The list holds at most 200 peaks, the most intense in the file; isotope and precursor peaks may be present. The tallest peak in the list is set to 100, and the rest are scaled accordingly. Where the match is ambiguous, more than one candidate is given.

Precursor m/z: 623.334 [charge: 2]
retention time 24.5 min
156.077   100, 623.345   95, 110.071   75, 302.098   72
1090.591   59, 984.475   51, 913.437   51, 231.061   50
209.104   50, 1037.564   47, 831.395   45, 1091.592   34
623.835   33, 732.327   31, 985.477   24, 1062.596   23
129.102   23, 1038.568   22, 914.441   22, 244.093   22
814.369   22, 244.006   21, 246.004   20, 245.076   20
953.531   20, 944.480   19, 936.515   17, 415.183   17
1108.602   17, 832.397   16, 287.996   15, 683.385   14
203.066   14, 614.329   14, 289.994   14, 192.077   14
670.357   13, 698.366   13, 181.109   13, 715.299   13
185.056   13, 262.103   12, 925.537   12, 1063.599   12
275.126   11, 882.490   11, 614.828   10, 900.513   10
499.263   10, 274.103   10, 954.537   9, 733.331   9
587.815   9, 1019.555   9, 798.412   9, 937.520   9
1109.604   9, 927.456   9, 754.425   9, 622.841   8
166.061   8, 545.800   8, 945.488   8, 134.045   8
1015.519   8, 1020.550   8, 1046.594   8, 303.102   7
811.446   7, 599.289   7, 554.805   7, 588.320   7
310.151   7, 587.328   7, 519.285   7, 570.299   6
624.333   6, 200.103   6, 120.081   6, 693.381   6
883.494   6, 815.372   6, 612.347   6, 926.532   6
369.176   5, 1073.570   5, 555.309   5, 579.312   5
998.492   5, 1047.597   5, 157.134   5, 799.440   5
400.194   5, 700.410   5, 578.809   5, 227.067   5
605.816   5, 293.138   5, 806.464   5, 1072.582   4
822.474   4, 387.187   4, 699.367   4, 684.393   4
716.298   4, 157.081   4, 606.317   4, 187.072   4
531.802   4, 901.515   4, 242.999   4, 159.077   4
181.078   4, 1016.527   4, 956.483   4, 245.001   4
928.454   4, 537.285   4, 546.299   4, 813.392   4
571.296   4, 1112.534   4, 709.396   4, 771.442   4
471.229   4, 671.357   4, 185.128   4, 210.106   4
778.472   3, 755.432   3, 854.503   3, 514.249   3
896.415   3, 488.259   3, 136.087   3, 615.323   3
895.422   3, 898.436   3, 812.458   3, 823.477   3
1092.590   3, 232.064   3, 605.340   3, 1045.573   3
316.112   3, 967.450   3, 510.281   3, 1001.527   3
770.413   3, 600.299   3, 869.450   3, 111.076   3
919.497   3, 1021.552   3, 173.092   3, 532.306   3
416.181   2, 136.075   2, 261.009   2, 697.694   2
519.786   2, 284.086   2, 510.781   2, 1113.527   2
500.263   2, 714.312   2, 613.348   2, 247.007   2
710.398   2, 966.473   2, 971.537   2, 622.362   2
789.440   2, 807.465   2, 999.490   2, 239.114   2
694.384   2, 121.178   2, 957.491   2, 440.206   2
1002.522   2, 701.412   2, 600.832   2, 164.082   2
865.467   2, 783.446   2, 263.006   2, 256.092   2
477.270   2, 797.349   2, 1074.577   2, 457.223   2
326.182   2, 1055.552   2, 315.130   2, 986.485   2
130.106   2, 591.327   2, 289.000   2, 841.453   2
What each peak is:
y1+ +H	156.077
y2+ +H	293.138
y3+ +F	440.206
y5+ +RL	709.396
y6+ +L	822.474
y7+ +N	936.515
y8+ +T	1037.564
y8++	519.285
y9++ +H	587.815
b2+ +AH	209.104
b3+ +T	310.151
b6+ +NLR	693.381
b7+ +L	806.464
b8+ +F	953.531
b8++	477.270
b9+ +H	1090.591
b9++	545.800
y2-H2O+	275.126
y7-NH3+	919.497
y8-H2O+	1019.555
y8-H2O++	510.281
y9-H2O++	578.809
b7-NH3+	789.440
b9-H2O+	1072.582
b9-NH3+	1073.570
a2+	181.109
a7+	778.472
a8+	925.537
a9+	1062.596
precursor-H2O++	614.329
imm(H)	110.071
imm(F)	120.081
imm(H) isotope	111.076
y1+ isotope	157.081
b2+ isotope	210.106
y8-H2O++ isotope	510.781
y8++ isotope	519.786
b9++ isotope	546.299
y9-H2O++ isotope	579.312
y9++ isotope	588.320
precursor-H2O++ isotope	614.828
b6+ isotope	694.384
y5+ isotope	710.398
b7+ isotope	807.465
y6+ isotope	823.477
a8+ isotope	926.532
y7+ isotope	937.520
b8+ isotope	954.537
y8-H2O+ isotope	1020.550
y8-H2O+ 2nd isotope	1021.552
y8+ isotope	1038.568
a9+ isotope	1063.599
b9-NH3+ isotope	1074.577
b9+ isotope	1091.592
b9+ 2nd isotope	1092.590
Hits:
1. AHTNLRLFHH (99%)
Modified residues: none; Elemental formula: C56H84N20O13; Theoretical neutral mass: 1244.6527 Da; Share of listed intensity explained: 35%; Cleavages seen: 9 of 9; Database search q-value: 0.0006; Protein match: Bifunctional purine biosynthesis protein ATIC (ATIC, P31939); Protein positions: 583-592; Organism: Homo sapiens; Observed mass: 1244.653 Da
Likely also present: DDALVRQDAQD [z=2] - y1+ 134.045, b2+ 231.061, y2+ 262.103, b3+ 302.098, b4+ 415.183, b5+ 514.249, b6+ 670.357, y6+ 732.327, b7+ 798.412, y7+ 831.395, b8+ 913.437, y8+ 944.480, b9+ 984.475, y9+ 1015.519, b10+ 1112.534

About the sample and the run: Species listed for the study: Escherichia coli and Homo sapiens. Sample details: strain: A549; material: cells. Take into account that no protease digestion was applied to these peptides. MS/MS on Orbitrap Exploris 480, fragmentation by HCD.